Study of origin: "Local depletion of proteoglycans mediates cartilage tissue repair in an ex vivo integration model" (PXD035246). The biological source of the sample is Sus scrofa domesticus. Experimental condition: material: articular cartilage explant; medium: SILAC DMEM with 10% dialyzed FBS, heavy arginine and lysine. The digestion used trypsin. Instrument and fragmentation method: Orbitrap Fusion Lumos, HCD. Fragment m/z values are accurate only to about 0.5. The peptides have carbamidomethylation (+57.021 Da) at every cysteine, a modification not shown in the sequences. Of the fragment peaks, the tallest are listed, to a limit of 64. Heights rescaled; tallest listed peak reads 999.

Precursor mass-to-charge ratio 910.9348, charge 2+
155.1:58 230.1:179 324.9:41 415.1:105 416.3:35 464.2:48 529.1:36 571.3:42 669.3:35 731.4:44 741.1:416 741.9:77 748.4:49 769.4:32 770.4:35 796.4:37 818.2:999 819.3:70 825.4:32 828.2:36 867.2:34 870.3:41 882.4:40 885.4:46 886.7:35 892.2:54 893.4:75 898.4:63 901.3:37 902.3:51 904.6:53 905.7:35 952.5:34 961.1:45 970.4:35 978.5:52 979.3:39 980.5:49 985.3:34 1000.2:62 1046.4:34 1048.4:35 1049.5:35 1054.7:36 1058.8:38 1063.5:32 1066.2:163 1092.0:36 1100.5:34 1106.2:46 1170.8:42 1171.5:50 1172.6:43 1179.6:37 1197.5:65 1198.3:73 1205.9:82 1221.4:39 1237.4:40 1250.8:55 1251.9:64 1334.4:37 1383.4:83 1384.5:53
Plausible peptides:
1. GEPGPPDADSPLCLPYK[Label:13C(6)15N(2)] (99%)
Mods: a heavy SILAC label on K17; Molecular formula: C74[13C]6H121N17[15N]2O27S; Calculated monoisotopic mass: 1819.8542 Da; Mass error: +0.5 ppm; Explained intensity: 44%; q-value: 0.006; Source protein: Ribosome-binding protein 1 (RRBP1, A0A0B8RVJ1); Protein's organism: Sus scrofa
Identified fragments: {"y1": 155.1, "y3": 415.1, "y7": 898.4, "y9": 1100.5, "y10": 1171.5, "y12": 1383.4, "y13++": 741.1, "y14++": 769.4, "y16++": 882.4, "y15++ or b9-H2O": 818.2, "y3 13C": 416.3, "y10 13C": 1172.6, "y12 13C": 1384.5}